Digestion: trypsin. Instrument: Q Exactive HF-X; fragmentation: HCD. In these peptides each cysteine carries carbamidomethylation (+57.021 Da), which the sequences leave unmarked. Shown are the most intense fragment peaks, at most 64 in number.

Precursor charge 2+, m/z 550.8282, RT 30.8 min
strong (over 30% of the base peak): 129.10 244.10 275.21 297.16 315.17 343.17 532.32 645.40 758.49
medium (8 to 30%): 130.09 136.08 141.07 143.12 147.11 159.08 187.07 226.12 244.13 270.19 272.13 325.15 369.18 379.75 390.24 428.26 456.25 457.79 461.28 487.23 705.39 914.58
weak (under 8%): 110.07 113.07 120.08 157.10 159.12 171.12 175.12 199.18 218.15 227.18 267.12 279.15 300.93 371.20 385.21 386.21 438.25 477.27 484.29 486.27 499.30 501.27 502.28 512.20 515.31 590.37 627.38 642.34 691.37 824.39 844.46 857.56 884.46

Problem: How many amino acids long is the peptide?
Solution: 11 residues long.

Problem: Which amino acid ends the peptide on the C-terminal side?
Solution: Lysine (K)

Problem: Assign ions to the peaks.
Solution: 147.11 y1 +K, 275.21 y2 +K, 390.24 y3 +D, 461.28 y4 +A, 532.32 y5 +A, 645.40 y6 +I, 758.49 y7 +I, 379.75 y7++, 857.56 y8 +V, 914.58 y9 +G, 457.79 y9++, 515.31 y10++ +D, 187.07 b2 +AD, 244.10 b3 +G, 343.17 b4 +V, 456.25 b5 +I, 129.10 y1-H2O, 130.09 y1-NH3, 325.15 b4-H2O, 438.25 b5-H2O, 159.08 a2, 315.17 a4, 428.26 a5, 157.10 int(GV), 199.18 int(II-CO), 227.18 int(II), 244.13 int(DK), 270.19 int(GVI), 272.13 int(DGV), 371.20 int(IAAD), 385.21 int(DGVI), 386.21 int(AADK)

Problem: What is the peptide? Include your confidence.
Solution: ADGVIIAADKK
How sure: 0.99

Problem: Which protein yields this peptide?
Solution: PTS fructose transporter subunit IIC (CNY62_08395, A0A291BZ62, Brochothrix thermosphacta), residues 223 to 233; the same sequence is also encoded elsewhere (other genes: 1).

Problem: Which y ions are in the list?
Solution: y1, y2, y3, y4, y5, y6, y7, y8, y9 and y10.